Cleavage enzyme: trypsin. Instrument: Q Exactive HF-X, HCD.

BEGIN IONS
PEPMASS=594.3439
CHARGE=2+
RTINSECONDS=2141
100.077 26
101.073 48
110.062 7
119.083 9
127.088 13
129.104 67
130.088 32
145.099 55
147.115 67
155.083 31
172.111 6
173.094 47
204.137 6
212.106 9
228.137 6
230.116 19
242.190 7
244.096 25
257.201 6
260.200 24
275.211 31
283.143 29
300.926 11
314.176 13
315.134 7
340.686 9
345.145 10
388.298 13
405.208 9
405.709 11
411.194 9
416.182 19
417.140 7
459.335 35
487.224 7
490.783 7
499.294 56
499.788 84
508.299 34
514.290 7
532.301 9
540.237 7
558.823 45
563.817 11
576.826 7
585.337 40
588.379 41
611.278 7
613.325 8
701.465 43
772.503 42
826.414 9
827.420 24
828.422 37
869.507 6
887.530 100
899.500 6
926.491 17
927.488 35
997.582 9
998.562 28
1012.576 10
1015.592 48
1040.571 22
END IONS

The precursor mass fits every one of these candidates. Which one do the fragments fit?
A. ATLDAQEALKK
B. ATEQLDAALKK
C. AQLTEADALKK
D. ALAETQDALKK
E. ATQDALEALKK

Best fit: E
In terms of matched b and y ions, the counts are 9 for A, 8 for B, 5 for C, 5 for D and 14 for E.

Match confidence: 0.99
Fragment assignments: 887.53: y8, 499.79: y9-NH3 2+, 147.12: y1, 129.10: y1-H2O, 499.29: y9-H2O 2+, 145.10: a2, 1015.59: y9, 101.07: immonium Q, 173.09: b2, 558.82: y10 2+, 701.47: y6, 772.50: y7, 588.38: y5, 585.34: parent-H2O 2+, 459.34: y4, 508.30: y9 2+, 130.09: y1-NH3, 275.21: y2, 155.08: b2-H2O, 283.14: b3-H2O, 998.56: y9-NH3, 244.10: QD internal, 416.18: b4, 230.12: TQ internal, 388.30: y3, 314.18: ALE internal, 345.15: TQD internal, 997.58: y9-H2O, 212.11: TQ-H2O internal, 487.22: b5, 315.13: QDA internal, 242.19: LK internal, 257.20: y2-H2O